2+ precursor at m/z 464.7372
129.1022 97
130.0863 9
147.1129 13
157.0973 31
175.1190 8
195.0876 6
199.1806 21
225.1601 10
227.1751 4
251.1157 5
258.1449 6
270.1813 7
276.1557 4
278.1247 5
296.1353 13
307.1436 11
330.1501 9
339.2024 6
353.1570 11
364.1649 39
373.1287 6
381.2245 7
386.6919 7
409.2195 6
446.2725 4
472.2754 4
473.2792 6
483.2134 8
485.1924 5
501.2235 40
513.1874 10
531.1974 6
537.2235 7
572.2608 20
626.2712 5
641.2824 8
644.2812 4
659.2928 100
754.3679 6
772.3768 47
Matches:
1. (carb)-IISAHGC(cam)K - 99%
Error: +0.2 ppm | Protein's organism: Homo sapiens
Peak labels:
  147.11 y1
  307.14 y2
  364.16 y3
  501.22 y4
  251.12 y4(2+)
  572.26 y5
  659.29 y6
  330.15 y6(2+)
  772.38 y7
  386.69 y7(2+)
  157.10 b1
  270.18 b2
  130.09 y1-17
  483.21 y4-18
  641.28 y6-18
  754.37 y7-18
  339.20 b3-18
  129.10 a1
  195.09 internal-HG
  278.12 internal-SAH-18
  296.14 internal-SAH
  353.16 internal-SAHG
  409.22 internal-ISAH

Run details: Species sampled: Homo sapiens. Experimental condition: clinical group: histologically normal; time: fetal; material: brain; extract: basic reversed-phase peptide fractionation; method: basic reversed-phase fractionation, LTQ Orbitrap Elite; fraction: 13. Peptides were generated by digestion with trypsin. Fragmentation technique: HCD.